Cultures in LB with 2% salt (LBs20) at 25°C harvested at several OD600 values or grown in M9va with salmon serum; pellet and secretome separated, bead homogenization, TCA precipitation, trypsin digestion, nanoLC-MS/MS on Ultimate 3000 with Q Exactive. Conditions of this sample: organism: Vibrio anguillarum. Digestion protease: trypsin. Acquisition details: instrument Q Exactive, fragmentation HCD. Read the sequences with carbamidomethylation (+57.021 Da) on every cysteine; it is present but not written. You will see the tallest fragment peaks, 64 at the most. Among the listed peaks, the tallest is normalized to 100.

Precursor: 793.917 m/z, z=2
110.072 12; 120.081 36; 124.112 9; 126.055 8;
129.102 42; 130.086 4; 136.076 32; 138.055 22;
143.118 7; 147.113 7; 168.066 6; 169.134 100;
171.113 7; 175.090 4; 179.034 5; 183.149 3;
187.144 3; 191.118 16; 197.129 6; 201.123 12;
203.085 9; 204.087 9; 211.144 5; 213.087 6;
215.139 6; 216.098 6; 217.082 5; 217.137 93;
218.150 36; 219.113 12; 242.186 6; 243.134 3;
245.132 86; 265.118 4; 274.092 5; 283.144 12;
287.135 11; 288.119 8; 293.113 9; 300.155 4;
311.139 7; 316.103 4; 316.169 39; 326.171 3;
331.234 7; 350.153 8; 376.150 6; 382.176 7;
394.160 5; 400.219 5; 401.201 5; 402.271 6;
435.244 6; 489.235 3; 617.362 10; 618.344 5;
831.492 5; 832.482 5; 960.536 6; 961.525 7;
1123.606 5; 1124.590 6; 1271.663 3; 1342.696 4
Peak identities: 218.150 (y2 +KA) | 331.234 (y3 +I) | 402.271 (y4 +A) | 618.344 (y6 +SQ[Deamidated]) | 832.482 (y8 +TI) | 961.525 (y9 +E) | 1124.590 (y10 +Y) | 1271.663 (y11 +F) | 1342.696 (y12 +A) | 245.132 (b2 +LM) | 316.169 (b3 +A) | 201.123 (y2-NH3) | 217.137 (a2) | 175.090 (int MA-CO) | 187.144 (int TI-CO) | 191.118 (int AF-CO) | 197.129 (int TI-H2O) | 203.085 (int MA) | 215.139 (int TI) | 217.082 (int SQ[Deamidated]) | 219.113 (int AF) | 242.186 (int IK) | 265.118 (int YE-CO) | 283.144 (int FY-CO) | 288.119 (int SQ[Deamidated]A) | 293.113 (int YE) | 311.139 (int FY) | 350.153 (int MAF) | 376.150 (int YET-H2O) | 382.176 (int AFY) | 394.160 (int YET) | 401.201 (int ISQ[Deamidated]A) | 120.081 (immonium F) | 136.076 (immonium Y)
What it could be: {"LMAFYETISQ[Deamidated]AIKA": "low, 45%", "LMAFYETISQAIKA selected as M+1": "very low, 35%"}
Either deamidation, or the instrument picked a heavier isotope.
Observed mass: 1585.819 Da